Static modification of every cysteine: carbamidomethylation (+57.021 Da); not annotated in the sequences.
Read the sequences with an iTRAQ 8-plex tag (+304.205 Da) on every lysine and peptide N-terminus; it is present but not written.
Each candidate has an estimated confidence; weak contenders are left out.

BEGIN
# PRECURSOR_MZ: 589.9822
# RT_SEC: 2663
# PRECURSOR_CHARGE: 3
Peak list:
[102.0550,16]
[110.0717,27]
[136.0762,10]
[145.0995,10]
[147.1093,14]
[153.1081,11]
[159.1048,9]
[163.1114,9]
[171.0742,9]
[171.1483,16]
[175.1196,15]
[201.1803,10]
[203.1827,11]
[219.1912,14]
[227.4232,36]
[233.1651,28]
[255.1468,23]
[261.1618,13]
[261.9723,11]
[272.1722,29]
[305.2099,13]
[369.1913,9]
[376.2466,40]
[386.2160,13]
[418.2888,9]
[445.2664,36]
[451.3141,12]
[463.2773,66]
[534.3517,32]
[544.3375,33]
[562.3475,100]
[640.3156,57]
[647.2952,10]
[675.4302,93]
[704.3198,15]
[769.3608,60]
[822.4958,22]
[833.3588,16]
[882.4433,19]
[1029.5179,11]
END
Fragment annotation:
175.12 y1 +R
272.17 y2 +P
386.22 y3 +N
647.30 y5 +NM[Oxidation]
704.32 y6 +G
833.36 y7 +E
376.25 b1 +A
463.28 b2 +S
562.35 b3 +V
675.43 b4 +L
822.50 b5 +F
255.15 y2-NH3
369.19 y3-NH3
640.32 y6-CH4SO
769.36 y7-CH4SO
882.44 y8-CH4SO
1029.52 y9-CH4SO
445.27 b2-H2O
544.34 b3-H2O
534.35 a3
233.17 internal-LF-CO
261.16 internal-LF
102.06 Imm-E
Best candidate: ASVLFIEGNM[Oxidation]NPR
Assignment confidence: 99%
Modifications: oxidation on M10
Molecular formula: C70[13C]7H126N21[15N]O23S
Monoisotopic mass: 1766.9292 Da
Error: -2.5 ppm
Intensity explained: 76%
Residues whose order the peaks leave open: N9-M10

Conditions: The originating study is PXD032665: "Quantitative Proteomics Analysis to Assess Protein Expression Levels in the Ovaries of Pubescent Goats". Material from Capra hircus was analysed. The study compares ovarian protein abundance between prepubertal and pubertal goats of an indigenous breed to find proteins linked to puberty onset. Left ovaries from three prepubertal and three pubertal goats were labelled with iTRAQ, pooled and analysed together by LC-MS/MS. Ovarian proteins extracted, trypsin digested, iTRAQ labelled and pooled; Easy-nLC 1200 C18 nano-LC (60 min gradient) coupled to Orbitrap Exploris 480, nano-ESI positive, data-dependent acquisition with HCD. Sample details: strain: Anhui white goat; material: ovary; itraq mix: prepubertal and pubertal ovaries. For digestion, trypsin was used.